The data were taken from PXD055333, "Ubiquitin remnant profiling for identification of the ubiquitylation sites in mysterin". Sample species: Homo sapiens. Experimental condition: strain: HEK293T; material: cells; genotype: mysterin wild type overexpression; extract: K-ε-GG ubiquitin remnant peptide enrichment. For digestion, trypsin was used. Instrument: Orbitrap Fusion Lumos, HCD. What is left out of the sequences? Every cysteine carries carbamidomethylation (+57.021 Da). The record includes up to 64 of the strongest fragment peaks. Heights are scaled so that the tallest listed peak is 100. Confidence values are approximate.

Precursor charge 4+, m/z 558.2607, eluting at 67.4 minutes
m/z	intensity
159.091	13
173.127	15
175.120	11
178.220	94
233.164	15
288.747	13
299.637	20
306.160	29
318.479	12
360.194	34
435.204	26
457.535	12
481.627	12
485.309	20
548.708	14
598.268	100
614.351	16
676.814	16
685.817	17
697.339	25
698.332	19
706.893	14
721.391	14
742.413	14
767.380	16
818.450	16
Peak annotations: 175.120 is y(1) +R, 306.160 is y(2) +M, 435.204 is y(3) +E, 598.268 is y(4) +Y, 299.637 is y(4)++, 697.339 is y(5) +V, 685.817 is b(11)++, 676.814 is b(11)-H2O++
Sequences that fit:
* ERNDAK[GG]NAVEEYVYEMR, 90%
Error: +0.7 ppm
Share of listed intensity explained: 40%
Bond coverage: 6 of 16
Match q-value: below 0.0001
Source protein: Heat shock 70 kDa protein 4 (HSPA4, P34932)
Protein positions: 613-629
Observed mass: 2229.014 Da
Order taken from the database: E1-E11